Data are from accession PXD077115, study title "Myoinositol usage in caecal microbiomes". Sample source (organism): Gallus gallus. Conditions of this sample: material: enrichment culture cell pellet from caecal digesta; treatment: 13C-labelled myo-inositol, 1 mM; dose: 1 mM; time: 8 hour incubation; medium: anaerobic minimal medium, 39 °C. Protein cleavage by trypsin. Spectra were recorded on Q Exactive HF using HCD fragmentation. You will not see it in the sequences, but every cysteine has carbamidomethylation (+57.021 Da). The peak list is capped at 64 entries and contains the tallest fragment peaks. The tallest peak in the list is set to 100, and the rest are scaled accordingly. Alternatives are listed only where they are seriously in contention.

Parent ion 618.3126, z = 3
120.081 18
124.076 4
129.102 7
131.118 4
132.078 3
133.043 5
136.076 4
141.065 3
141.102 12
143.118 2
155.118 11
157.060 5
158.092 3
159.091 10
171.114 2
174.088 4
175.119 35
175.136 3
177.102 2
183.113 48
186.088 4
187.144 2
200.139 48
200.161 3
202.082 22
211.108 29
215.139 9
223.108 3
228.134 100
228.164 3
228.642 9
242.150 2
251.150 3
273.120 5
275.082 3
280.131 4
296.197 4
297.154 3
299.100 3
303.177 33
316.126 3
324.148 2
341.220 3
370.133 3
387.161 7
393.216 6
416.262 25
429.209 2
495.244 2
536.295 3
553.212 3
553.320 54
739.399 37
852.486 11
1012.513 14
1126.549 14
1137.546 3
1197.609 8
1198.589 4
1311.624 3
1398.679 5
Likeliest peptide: INLNSNANCLWHIQR
Probability correct: 99%
PTMs: only the fixed ones
Error: -0.1 ppm
Intensity explained: 71%
Cleavages seen: 12 of 14
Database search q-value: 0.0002
From protein: CUB and zona pellucida like domains 1 (CUZD1, A0A8V0X6T3)
Protein's organism: Gallus gallus
Ion assignments: y1 (175.119) | y2 (303.177) | y3 (416.262) | y4 (553.320) | y5 (739.399) | y6 (852.486) | y7 (1012.513) | y8 (1126.549) | y10 (1311.624) | y11 (1398.679) | b2 (228.134) | b3 (341.220) | y1-NH3 (158.092) | y4-NH3 (536.295) | b2-NH3 (211.108) | a2 (200.139) | internal NS-CO (174.088) | internal NA (186.088) | internal NS (202.082) | internal IQ (242.150) | internal HI (251.150) | internal SNA (273.120) | internal NC (275.082) | internal NSN (316.126) | internal WH (324.148) | internal NSNA (387.161) | internal NLNS (429.209) | immonium C(cam) (133.043) | immonium W (159.091)